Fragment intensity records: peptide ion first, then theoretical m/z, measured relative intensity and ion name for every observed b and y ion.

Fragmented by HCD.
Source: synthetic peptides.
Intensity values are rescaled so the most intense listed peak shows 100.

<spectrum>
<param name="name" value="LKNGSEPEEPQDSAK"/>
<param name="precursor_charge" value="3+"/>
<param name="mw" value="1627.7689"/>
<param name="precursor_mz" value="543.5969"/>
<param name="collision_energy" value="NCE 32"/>
<mz>147.113 207.129 242.186 305.182 315.166 323.164 356.229 363.693 387.685 420.209 428.214 492.735 500.733 548.267 605.291 629.325 645.320 694.302 758.350 774.363 855.421 903.405 984.463 1000.458</mz>
<I>6 1 8 4 2 49 2 10 1 10 3 5 38 9 2 24 100 2 6 20 16 8 7 10</I>
<label>"y(1)" "b(4)²⁺" "b(2)" "y(3)" "b(6)²⁺" "y(6)²⁺" "b(3)" "b(7)²⁺" "y(7)²⁺" "y(4)" "b(8)²⁺" "b(9)²⁺" "y(9)²⁺" "y(5)" "b(11)²⁺" "b(6)" "y(6)" "y(13)²⁺" "y(14)²⁺" "y(7)" "b(8)" "y(8)" "b(9)" "y(9)"</label>
</spectrum>

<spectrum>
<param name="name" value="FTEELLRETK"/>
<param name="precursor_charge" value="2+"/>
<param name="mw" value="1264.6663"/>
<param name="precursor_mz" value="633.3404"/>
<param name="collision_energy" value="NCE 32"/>
<mz>147.113 248.160 249.123 377.203 378.166 380.240 444.761 445.243 507.209 509.282 533.304 559.806 620.293 646.388 733.377 759.472 888.515 1017.557 1118.605 1119.568</mz>
<I>36 54 50 6 9 3 7 4 15 42 34 85 6 51 1 49 58 100 29 28</I>
<label>"y(1)" "y(2)" "b(2)" "y(3)" "b(3)" "y(6)²⁺" "y(7)²⁺" "b(7)²⁺" "b(4)" "y(8)²⁺" "y(4)" "y(9)²⁺" "b(5)" "y(5)" "b(6)" "y(6)" "y(7)" "y(8)" "y(9)" "b(9)"</label>
</spectrum>

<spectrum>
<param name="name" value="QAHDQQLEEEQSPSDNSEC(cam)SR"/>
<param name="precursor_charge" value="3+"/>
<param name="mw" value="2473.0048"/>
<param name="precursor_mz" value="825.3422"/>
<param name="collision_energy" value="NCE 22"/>
<mz>411.199 475.720 526.209 540.241 569.725 604.763 633.754 638.256 668.792 712.308 752.299 821.390 867.326 950.433 954.358 1051.411 1079.475 1138.443 1208.518 1266.501 1336.576 1423.608</mz>
<I>5 11 95 13 47 32 10 9 45 100 11 14 6 21 11 93 16 40 11 7 12 22</I>
<label>"b(7)²⁺" "b(8)²⁺" "y(9)²⁺" "b(9)²⁺" "y(10)²⁺" "b(10)²⁺" "y(11)²⁺" "y(5)" "b(11)²⁺" "b(12)²⁺" "y(6)" "b(7)" "y(7)" "b(8)" "y(8)" "y(9)" "b(9)" "y(10)" "b(10)" "y(11)" "b(11)" "b(12)"</label>
</spectrum>